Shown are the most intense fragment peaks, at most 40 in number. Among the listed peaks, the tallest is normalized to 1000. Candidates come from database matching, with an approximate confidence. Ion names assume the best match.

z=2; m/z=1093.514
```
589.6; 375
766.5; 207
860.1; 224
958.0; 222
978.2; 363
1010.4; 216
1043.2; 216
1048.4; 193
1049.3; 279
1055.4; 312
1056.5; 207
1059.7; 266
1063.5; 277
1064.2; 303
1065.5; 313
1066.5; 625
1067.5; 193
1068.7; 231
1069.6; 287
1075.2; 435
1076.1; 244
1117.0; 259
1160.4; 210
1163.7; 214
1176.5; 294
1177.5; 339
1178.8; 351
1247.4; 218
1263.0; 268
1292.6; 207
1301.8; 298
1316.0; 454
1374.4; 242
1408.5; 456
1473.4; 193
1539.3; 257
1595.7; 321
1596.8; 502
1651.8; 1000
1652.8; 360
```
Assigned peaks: no ion series assigned
Call: no peptide assigned
Precursor neutral mass: 2185.013 Da

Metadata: Protease for the digest: trypsin. The method of fragmentation was CID. Fragment m/z values are accurate only to about 0.5.